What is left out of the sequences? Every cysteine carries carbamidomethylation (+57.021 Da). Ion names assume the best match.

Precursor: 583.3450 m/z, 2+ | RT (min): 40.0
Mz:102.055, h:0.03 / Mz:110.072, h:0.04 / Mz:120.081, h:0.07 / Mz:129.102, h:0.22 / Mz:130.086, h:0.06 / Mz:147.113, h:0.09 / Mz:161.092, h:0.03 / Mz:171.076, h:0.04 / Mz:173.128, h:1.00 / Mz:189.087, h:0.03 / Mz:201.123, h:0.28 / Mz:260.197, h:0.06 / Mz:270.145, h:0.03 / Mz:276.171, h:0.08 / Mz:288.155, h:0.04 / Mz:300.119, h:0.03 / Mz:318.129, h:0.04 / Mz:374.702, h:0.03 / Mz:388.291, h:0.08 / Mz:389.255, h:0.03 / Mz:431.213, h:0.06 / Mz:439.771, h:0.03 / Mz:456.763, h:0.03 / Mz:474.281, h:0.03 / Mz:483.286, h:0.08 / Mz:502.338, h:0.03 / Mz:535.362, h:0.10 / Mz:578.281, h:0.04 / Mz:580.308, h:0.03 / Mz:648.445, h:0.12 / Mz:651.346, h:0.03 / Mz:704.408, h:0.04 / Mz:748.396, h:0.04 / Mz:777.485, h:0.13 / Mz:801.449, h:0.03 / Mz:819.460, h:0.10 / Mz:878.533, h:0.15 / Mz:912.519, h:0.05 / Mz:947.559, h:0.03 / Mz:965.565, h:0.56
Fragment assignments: 147.113 = y1 +K; 260.197 = y2 +L; 388.291 = y3 +K; 535.362 = y4 +F; 648.445 = y5 +L; 777.485 = y6 +E; 878.533 = y7 +T; 439.771 = y7++; 965.565 = y8 +S; 483.286 = y8++; 201.123 = b2 +SL; 288.155 = b3 +S; 129.102 = y1-H2O; 130.086 = y1-NH3; 947.559 = y8-H2O; 474.281 = y8-H2O++; 270.145 = b3-H2O; 173.128 = a2; 161.092 = internal-ST-CO; 171.076 = internal-ST-H2O; 189.087 = internal-ST; 276.171 = internal-FK; 300.119 = internal-STE-H2O; 318.129 = internal-STE; 389.255 = internal-LFK; 431.213 = internal-LSTE; 502.338 = internal-LFKL; 102.055 = immonium E; 120.081 = immonium F
Possible sequences: {"SLSTELFKLK": "uncertain, 50%", "SLSTELFKIK": "uncertain, 50%"}
Observed mass: 1164.675 Da

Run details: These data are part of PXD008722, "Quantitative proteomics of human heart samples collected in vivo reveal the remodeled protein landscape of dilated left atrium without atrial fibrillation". The sample originates from Homo sapiens. Sample conditions: material: right atrium biopsy; clinical group: mitral valve regurgitation; fraction: 5. Proteolysis was carried out with trypsin. Spectra from Q Exactive, fragmentation method HCD.